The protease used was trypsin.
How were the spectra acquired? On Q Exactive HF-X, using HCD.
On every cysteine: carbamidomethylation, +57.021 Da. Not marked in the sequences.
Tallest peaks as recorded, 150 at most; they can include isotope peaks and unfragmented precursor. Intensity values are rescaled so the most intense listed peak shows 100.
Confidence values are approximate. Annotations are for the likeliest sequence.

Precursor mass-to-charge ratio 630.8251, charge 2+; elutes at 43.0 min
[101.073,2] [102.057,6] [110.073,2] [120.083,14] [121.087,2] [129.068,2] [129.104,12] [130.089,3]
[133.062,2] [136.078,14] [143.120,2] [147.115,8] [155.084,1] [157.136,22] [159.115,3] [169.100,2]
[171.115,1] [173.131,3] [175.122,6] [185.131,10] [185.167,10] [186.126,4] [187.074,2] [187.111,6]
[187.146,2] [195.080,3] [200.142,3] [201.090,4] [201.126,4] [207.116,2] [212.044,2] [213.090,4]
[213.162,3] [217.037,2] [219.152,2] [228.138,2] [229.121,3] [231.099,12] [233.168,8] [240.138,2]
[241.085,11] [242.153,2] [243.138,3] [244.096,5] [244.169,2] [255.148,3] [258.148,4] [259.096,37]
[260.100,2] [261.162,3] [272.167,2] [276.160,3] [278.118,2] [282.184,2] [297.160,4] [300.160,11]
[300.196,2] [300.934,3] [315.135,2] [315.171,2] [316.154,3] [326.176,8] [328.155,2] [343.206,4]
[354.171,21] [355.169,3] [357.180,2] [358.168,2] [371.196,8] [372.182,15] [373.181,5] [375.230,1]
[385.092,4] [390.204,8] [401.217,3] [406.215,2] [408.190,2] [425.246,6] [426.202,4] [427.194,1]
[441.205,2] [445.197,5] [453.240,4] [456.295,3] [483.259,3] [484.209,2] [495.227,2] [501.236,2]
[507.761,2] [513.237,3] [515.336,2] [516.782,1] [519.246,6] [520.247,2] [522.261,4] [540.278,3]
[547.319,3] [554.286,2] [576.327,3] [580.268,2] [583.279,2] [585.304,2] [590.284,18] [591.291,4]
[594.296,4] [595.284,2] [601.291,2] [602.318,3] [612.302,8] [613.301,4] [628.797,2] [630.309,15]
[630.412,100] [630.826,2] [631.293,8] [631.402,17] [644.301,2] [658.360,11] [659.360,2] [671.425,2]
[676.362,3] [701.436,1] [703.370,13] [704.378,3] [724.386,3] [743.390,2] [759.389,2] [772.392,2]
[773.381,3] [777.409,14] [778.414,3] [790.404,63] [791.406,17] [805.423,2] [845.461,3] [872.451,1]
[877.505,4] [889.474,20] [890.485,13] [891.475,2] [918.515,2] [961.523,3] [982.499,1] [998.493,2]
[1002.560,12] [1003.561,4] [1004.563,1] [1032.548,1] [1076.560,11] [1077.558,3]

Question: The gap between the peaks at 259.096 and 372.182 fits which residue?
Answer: A difference of 113.086 is observed; it matches leucine or isoleucine (L/I), residue mass 113.084.

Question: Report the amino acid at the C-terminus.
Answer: Residue: lysine (K).

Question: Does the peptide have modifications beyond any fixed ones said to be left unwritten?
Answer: No modifications to list.

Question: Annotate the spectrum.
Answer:
* 102.057 = a1
* 129.104 = y1-H2O
* 130.089 = y1-NH3
* 147.115 = y1
* 157.136 = LA-CO internal
* 159.115 = VS-CO internal
* 169.100 = VS-H2O internal
* 173.131 = SL-CO internal
* 185.131 = LA internal
* 185.167 = LV-CO internal
* 187.111 = VS internal
* 201.090 = AE internal
* 201.126 = SL internal
* 213.162 = LV internal
* 231.099 = a2
* 241.085 = b2-H2O
* 243.138 = EL internal
* 244.096 = EN internal
* 258.148 = y2-H2O
* 259.096 = b2
* 260.100 = b2 iso1
* 276.160 = y2
* 282.184 = LVS-H2O internal
* 300.196 = LVS internal
* 315.135 = AEN internal
* 354.171 = b3-H2O
* 372.182 = b3
* 390.204 = y3
* 453.240 = b4-H2O
* 501.236 = y4-H2O
* 519.246 = y4
* 520.247 = y4 iso1
* 540.278 = b5-H2O
* 590.284 = y5
* 591.291 = y5 iso1
* 630.826 = precursor²⁺
* 703.370 = y6
* 704.378 = y6 iso1
* 772.392 = y7-H2O
* 773.381 = y7-NH3
* 790.404 = y7
* 791.406 = y7 iso1
* 872.451 = y8-NH3
* 889.474 = y8
* 890.485 = y8 iso1
* 1002.560 = y9
* 1003.561 = y9 iso1
* 1004.563 = y9 iso2

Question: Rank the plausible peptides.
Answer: EELVSLAENEK (prob. 90%)

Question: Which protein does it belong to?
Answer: Phosphoglucomutase (RAK27_08770, A0AAW9K4Y3, Carnobacterium maltaromaticum), residues 22 to 32.

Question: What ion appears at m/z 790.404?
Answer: m/z 790.404: y7, the last 7 residues (SLAENEK), charge 1+.